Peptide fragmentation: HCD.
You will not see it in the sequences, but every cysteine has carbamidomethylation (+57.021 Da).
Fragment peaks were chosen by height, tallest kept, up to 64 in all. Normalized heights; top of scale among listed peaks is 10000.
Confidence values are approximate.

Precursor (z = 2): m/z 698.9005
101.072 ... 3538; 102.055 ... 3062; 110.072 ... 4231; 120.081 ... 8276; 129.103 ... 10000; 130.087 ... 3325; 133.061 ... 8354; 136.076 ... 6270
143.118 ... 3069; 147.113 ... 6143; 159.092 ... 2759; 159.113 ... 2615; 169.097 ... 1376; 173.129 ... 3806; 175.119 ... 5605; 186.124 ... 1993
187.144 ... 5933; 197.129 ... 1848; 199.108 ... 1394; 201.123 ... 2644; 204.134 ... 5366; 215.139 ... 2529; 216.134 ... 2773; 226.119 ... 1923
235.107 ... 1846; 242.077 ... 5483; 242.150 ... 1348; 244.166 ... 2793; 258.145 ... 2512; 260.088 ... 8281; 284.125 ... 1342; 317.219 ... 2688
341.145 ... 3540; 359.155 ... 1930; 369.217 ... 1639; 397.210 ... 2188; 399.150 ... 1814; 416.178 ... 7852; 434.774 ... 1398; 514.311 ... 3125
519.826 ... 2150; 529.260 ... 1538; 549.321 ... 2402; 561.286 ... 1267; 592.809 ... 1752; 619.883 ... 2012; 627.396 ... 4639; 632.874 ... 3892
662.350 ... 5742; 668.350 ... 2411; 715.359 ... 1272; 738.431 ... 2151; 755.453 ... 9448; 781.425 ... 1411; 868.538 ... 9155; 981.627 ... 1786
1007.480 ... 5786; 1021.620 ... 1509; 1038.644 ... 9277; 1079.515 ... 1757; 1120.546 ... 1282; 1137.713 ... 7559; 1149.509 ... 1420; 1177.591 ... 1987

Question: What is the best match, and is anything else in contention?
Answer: [+43.0058]-N[+0.9840]TVGLIQLNRPK (0.99)

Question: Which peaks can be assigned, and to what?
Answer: 147.11 (y1); 244.17 (y2); 514.31 (y4); 627.40 (y5); 755.45 (y6); 868.54 (y7); 434.77 (y7²⁺); 981.63 (y8); 1038.64 (y9); 519.83 (y9²⁺); 1137.71 (y10); 619.88 (y11²⁺); 260.09 (b2); 359.16 (b3); 416.18 (b4); 529.26 (b5); 129.10 (y1-H2O); 130.09 (y1-NH3); 738.43 (y6-NH3); 1021.62 (y9-NH3); 242.08 (b2-H2O); 341.15 (b3-H2O); 399.15 (b4-NH3); 173.13 (internal TV-CO); 201.12 (internal TV); 242.15 (internal IQ); 258.15 (internal TVG); 101.07 (imm Q)

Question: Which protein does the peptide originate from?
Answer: Enoyl-CoA hydratase, mitochondrial (ECHS1, P30084), residues 45 to 56.

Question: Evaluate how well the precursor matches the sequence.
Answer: Error +2.2 ppm vs. calculated m/z 698.8990.

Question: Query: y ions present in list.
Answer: y1, y2, y4, y5, y6, y7, y8, y9, y10 and y11.

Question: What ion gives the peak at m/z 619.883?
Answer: The peak at m/z 619.883 is y11²⁺: the last 11 residues (TVGLIQLNRPK), charge 2+.